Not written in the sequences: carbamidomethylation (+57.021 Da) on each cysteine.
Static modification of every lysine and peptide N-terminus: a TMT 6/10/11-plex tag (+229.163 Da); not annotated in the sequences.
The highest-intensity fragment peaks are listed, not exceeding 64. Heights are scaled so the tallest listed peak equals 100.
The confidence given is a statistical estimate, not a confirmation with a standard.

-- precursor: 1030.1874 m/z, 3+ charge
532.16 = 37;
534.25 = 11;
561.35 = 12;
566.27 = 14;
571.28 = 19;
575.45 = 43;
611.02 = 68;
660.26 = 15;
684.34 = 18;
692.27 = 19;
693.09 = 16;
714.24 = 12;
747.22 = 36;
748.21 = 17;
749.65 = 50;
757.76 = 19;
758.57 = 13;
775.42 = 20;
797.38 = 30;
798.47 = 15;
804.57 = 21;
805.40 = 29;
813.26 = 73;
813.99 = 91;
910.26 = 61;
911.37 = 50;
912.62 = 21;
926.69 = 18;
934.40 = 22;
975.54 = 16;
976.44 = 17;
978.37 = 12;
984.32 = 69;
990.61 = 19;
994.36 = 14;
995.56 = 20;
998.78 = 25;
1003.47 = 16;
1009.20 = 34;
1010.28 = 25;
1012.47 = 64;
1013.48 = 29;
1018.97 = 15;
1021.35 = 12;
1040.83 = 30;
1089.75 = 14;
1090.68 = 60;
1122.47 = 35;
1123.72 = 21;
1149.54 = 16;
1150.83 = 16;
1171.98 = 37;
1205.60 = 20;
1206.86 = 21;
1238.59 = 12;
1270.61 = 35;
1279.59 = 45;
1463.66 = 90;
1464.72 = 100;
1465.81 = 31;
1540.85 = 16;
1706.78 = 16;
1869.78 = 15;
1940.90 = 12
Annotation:
* 532.16 = y4
* 571.28 = b3
* 575.45 = b8 2+
* 611.02 = b9 2+
* 660.26 = y5
* 684.34 = b4
* 692.27 = b10 2+
* 747.22 = y6
* 748.21 = y6 isotope
* 749.65 = b11 2+
* 797.38 = b5
* 798.47 = b5 isotope
* 813.26 = b12 2+
* 910.26 = y7
* 926.69 = b14 2+
* 984.32 = b15 2+
* 1009.20 = y8
* 1010.28 = y8 isotope
* 1012.47 = b7
* 1013.48 = b7 isotope
* 1040.83 = b16 2+
* 1089.75 = y18 2+ or b17 2+
* 1122.47 = y9
* 1149.54 = b8
* 1171.98 = b18 2+
* 1279.59 = b20 2+
* 1463.66 = y12
* 1464.72 = y12 isotope
Peptide matches:
1) NLNIINTHAYNQPEDLVYSQPEMR: 0.99
Mods: only the fixed ones; Monoisotopic mass: 3087.5287 Da; Mass error: +3.8 ppm; Share of listed intensity explained: 58%; Protein match: Tyrosine-protein phosphatase non-receptor type 14 (PTPN14, Q15678); Location: 468-491; Protein's organism: Homo sapiens; Order not fixed by the main ion series: N1-N3, N6-T7, P13-E14, P21-R24

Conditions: Material from Homo sapiens was analysed. Doxycycline-induced AT1R-APEX cells, biotin-phenol/H2O2 labeling, TCA precipitation, streptavidin enrichment, LysC/trypsin on-bead digestion, SL-TMT labeling and pooling, Sep-Pak C18; Orbitrap Fusion / Fusion Lumos LC-MS/MS. Recorded for this sample: material: cells (streptavidin-enriched proximity-labeled proteins); genotype: doxycycline-inducible AT1R-APEX overexpression; extract: biotin-streptavidin enrichment; method: TMT multiplexed labeling, Orbitrap. Digestion of the proteins employed trypsin. For these spectra the fragmentation method was CID. Fragments were measured at unit resolution, so match them within 0.5 m/z.